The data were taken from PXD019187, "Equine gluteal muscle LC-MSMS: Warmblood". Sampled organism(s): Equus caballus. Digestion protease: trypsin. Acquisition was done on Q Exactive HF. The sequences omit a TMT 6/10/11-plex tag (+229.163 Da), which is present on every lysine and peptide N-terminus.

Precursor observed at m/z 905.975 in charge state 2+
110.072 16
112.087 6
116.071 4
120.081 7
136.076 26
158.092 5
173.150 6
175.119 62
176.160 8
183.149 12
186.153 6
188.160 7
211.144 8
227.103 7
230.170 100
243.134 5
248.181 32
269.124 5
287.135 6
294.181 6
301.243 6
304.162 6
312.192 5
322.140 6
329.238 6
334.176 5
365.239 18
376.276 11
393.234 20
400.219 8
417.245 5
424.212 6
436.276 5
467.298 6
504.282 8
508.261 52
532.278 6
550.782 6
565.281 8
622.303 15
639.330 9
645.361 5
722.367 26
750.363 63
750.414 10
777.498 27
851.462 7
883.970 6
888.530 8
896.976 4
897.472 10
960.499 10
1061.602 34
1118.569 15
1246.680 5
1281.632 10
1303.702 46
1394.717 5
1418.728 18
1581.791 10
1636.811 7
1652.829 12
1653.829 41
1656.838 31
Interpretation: YDGGQPLTGYLLER
P(correct): 99%
Mods: only the fixed ones | Calculated monoisotopic mass: 1809.9464 Da | Intensity explained: 68% | Cleavages seen: 12 of 13 | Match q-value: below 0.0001 | Taxon: Equus caballus
Matched peaks:
112.087	immonium R-NH3
136.076	immonium Y
158.092	y1-NH3
175.119	y1
183.149	internal PL-CO
211.144	internal PL
230.170	whole tag
243.134	internal LE
287.135	y2-NH3
294.181	internal PLT-H2O
304.162	y2
312.192	internal PLT
322.140	internal TGY
334.176	internal GYL
365.239	a1
393.234	b1
400.219	y3-NH3
417.245	y3
508.261	b2
532.278	internal PLTGY
565.281	b3
622.303	b4
645.361	internal PLTGYL
722.367	a5
750.363	b5
750.414	y6
851.462	y7
896.976	prec-H2O++
897.472	prec-NH3++
960.499	b7
1061.602	y9
1118.569	b9
1246.680	y11
1281.632	b10
1303.702	y12
1394.717	b11
1418.728	y13